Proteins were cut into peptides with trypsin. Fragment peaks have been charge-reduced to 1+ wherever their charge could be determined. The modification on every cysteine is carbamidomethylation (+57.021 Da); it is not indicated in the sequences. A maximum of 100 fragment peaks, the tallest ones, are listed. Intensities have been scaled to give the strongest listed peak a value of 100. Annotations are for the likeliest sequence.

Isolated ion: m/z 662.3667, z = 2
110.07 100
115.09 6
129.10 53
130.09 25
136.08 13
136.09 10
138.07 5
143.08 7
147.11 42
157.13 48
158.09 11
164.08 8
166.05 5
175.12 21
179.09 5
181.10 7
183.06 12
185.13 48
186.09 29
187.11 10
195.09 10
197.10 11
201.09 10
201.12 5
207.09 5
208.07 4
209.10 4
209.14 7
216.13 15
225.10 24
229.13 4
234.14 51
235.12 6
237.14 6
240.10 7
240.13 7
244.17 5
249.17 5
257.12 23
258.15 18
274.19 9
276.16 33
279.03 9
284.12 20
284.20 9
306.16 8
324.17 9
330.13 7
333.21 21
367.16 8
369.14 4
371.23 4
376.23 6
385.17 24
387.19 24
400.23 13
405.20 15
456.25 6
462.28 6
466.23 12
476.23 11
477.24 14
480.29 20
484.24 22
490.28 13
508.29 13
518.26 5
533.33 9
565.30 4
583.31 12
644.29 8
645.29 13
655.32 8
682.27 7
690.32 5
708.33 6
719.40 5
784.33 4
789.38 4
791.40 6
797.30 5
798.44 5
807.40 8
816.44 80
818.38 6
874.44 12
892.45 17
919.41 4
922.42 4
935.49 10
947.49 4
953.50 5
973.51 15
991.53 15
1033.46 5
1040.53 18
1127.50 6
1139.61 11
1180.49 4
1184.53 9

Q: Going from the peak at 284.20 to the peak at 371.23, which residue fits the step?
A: With a residue mass of 87.03, serine (S) matches the gap of 87.03.

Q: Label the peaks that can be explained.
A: 147.11 = y1 +K, 234.14 = y2 +S, 333.21 = y3 +V, 533.33 = y5 +TV, 719.40 = y7 +AD, 816.44 = y8 +P, 953.50 = y9 +H, 1040.53 = y10 +S, 1139.61 = y11 +V, 185.13 = b2 +AI, 284.20 = b3 +V, 371.23 = b4 +S, 508.29 = b5 +H, 791.40 = b8 +PAD, 892.45 = b9 +T, 991.53 = b10 +V, 129.10 = y1-H2O, 130.09 = y1-NH3, 216.13 = y2-H2O, 798.44 = y8-H2O, 935.49 = y9-H2O, 490.28 = b5-H2O, 874.44 = b9-H2O, 973.51 = b10-H2O, 157.13 = a2, 480.29 = a5, 187.11 = internal VS, 197.10 = internal SH-CO, 201.12 = internal TV, 207.09 = internal SH-H2O, 225.10 = internal SH, 235.12 = internal HP, 284.12 = internal PAD, 306.16 = internal HPA, 324.17 = internal VSH, 387.19 = internal ADTV, 484.24 = internal PADTV, 583.31 = internal PADTVV, 110.07 = Imm-H

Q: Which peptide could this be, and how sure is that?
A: AIVSHPADTVVSK
Assignment confidence: 0.99

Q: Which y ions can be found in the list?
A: y1, y2, y3, y5, y7, y8, y9, y10 and y11.

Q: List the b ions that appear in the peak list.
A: b2, b3, b4, b5, b8, b9 and b10.

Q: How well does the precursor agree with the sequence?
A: The error is -0.4 ppm, given a calculated m/z of 662.3670.